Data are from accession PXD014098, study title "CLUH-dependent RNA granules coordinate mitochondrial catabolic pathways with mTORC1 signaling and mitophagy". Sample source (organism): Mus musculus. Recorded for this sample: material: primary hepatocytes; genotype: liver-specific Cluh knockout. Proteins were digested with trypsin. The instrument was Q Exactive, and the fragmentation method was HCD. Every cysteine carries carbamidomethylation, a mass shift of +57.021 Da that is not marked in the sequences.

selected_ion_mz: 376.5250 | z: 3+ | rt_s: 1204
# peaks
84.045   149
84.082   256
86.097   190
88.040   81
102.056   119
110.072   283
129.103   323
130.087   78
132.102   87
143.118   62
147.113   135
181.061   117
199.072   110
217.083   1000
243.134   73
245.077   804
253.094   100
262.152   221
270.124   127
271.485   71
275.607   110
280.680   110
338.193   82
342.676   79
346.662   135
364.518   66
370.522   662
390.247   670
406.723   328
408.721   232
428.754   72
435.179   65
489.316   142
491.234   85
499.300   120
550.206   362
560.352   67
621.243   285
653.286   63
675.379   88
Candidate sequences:
* EWHDAVSRK, 99%
PTMs: none
Chemical formula: C49H74N16O15
Precursor mass error: +1.1 ppm
Share of listed intensity explained: 57%
Protein match: Aldehyde dehydrogenase, mitochondrial (Aldh2, P47738)
Species: Mus musculus
Measured neutral mass: 1126.553 Da
Assigned peaks:
84.045,imm(E-H2O)
84.082,imm(K-NH3)
88.040,imm(D)
102.056,a(1)
110.072,imm(H)
129.103,y(1)-H2O
130.087,y(1)-NH3
147.113,y(1)
253.094,HD internal
271.485,y(7)^3
275.607,b(4)-H2O^2
280.680,y(5)^2
338.193,y(6)^2
370.522,precursor-H2O^3
390.247,y(3)
406.723,y(7)^2
435.179,b(3)-H2O
489.316,y(4)
491.234,b(8)^2
550.206,b(4)-H2O
560.352,y(5)
621.243,b(5)-H2O
675.379,y(6)